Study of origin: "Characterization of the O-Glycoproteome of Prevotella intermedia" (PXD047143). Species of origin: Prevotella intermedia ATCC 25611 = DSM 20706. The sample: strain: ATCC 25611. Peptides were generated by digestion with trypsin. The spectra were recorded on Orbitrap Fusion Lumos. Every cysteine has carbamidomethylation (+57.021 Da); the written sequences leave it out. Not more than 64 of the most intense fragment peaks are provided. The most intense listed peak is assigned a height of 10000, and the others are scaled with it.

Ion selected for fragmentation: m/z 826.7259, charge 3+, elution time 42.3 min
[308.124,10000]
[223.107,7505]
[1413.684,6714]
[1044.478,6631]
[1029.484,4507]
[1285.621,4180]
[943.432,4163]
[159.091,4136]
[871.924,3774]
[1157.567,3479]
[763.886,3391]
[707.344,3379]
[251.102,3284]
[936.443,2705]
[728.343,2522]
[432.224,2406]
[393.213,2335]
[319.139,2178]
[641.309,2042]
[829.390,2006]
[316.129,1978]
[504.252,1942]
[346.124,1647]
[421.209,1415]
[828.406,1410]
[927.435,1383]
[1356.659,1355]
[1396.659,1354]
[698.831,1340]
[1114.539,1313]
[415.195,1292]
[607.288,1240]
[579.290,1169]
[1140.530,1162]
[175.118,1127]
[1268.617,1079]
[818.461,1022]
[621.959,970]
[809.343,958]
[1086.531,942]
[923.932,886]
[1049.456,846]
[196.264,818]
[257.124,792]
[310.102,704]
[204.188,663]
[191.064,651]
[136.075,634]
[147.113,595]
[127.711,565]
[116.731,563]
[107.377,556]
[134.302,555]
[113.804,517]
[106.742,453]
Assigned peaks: y1 +R (175.118), y4 +SNQ (504.252), y5 +H (641.309), y6 +S (728.343), y7 +T (829.390), y7++ (415.195), y8 +N (943.432), y9 +T (1044.478), y10 +L (1157.567), y10++ (579.290), y11 +Q (1285.621), y12 +A (1356.659), y13 +G (1413.684), y13++ (707.344), y14++ +I (763.886), y15++ +E (828.406), y16++ +S (871.924), y17++ +E (936.443), y18++ +W (1029.484), y20++ +GL (1114.539), b2 +SY (251.102), b3 +G (308.124), b4 +L (421.209), b5 +W (607.288), y10-NH3 (1140.530), y13-NH3 (1396.659), y13-NH3++ (698.831), y17-H2O++ (927.435), a2 (223.107), a4 (393.213), internal GAQ (257.124), internal WE (316.129), internal ESE (346.124), immonium Y (136.075), immonium W (159.091)
Ranked matches:
* SYGLWESEIGAQLTNTSHSNQR	0.99
Monoisotopic mass: 2477.1571 Da; Intensity explained: 85%; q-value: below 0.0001; Observed mass: 2477.156 Da; Order not fixed by the main ion series: S1-Y2, S19-Q21